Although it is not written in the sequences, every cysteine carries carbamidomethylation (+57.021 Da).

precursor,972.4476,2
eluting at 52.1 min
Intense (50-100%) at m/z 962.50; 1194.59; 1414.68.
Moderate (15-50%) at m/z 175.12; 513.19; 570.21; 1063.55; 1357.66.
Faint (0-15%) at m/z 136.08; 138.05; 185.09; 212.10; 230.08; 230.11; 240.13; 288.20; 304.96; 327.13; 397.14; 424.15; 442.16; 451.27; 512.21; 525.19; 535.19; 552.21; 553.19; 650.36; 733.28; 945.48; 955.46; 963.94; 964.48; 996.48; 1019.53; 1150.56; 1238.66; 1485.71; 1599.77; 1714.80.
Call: QTDNAGYMTPSQAQYLR
P(correct): 99%
Modified residues: none
Chemical formula: C82H126N24O29S
Theoretical neutral mass: 1942.8843 Da
Bond coverage: 11 of 16
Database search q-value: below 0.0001
Protein: LIM zinc-binding domain-containing protein (DPMN_157902, A0A9D4ELF1)
Residues: 281-297
Species: Dreissena polymorpha
Precursor neutral mass: 1942.881 Da
Explained peaks:
136.08 → immonium Y
175.12 → y1
185.09 → internal PS
212.10 → b2-18
230.08 → internal DN
230.11 → b2
288.20 → y2
327.13 → b3-18
442.16 → b4-17
451.27 → y3
512.21 → b5-18
513.19 → b5-17
570.21 → b6-17
650.36 → y5
733.28 → b7-17
945.48 → y8-17
962.50 → y8
963.94 → parent-17^2+
1063.55 → y9
1194.59 → y10
1357.66 → y11
1414.68 → y12
1485.71 → y13
1714.80 → y15

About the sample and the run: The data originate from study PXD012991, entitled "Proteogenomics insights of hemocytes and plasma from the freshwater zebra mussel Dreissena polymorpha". Sample: Dreissena polymorpha. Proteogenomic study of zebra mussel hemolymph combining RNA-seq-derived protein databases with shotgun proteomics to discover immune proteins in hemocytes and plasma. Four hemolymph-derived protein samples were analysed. Digestion was done with trypsin. Note that the instrument was Q Exactive.